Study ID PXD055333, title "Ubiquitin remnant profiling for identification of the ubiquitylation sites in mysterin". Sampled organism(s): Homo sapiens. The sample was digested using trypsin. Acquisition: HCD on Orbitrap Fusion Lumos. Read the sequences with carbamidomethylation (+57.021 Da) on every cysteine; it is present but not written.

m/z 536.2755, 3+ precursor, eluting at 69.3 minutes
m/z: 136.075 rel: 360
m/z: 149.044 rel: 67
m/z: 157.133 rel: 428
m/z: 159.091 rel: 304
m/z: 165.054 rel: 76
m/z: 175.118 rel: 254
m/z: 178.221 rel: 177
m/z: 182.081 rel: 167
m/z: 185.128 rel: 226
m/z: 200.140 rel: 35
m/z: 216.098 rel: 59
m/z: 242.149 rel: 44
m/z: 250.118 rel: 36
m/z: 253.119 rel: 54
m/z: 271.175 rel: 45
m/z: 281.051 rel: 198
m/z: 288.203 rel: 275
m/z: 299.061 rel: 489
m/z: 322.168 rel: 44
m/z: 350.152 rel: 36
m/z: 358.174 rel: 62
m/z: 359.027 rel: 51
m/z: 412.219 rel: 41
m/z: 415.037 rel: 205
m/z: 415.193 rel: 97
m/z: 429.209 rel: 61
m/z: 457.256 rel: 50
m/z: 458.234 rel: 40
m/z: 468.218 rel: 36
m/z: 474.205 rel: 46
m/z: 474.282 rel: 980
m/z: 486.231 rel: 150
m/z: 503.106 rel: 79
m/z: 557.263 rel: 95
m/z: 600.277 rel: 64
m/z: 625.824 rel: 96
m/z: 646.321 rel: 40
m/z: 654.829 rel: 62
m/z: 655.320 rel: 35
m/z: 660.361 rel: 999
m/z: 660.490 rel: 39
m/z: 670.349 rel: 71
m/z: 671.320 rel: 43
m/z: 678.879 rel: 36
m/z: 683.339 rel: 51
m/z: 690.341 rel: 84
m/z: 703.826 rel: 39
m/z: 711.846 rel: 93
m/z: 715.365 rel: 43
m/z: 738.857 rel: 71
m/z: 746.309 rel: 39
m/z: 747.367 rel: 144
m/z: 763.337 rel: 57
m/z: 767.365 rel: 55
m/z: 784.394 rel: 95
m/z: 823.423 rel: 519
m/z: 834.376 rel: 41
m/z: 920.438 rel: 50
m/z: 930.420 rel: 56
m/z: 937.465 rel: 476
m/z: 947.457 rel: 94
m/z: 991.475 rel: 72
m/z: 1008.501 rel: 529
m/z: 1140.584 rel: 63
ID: LAGDK(gg)ANYWWLR, 99%
Modifications: a diglycine remnant of ubiquitin on K5; Monoisotopic mass: 1605.8052 Da; Precursor mass error: -0.3 ppm; Bonds covered: 11 of 11; Protein: Bifunctional purine biosynthesis protein ATIC (ATIC, P31939); Protein positions: 457-468; Observed mass: 1605.805 Da
Annotated peaks: 660.361 y(4); 474.282 y(3); 1008.501 y(7); 823.423 y(5); 937.465 y(6); 157.133 a(2); 136.075 immonium Y; 159.091 immonium W; 288.203 y(2); 175.118 y(1); 185.128 b(2); 486.231 AGDK(gg) internal; 747.367 y(11)^2; 415.193 GDK(gg) internal; 625.824 y(8)^2; 784.394 b(7); 947.457 b(8); 711.846 y(10)^2; 991.475 y(7)-NH3; 738.857 y(11)-NH3^2; 670.349 b(6); 358.174 DK(gg) internal; 429.209 DK(gg)A internal; 767.365 b(7)-NH3; 683.339 y(9)^2; 457.256 y(3)-NH3; 920.438 y(6)-NH3; 271.175 y(2)-NH3; 242.149 b(3); 322.168 y(4)-NH3^2; 412.219 y(5)^2; 350.152 YW internal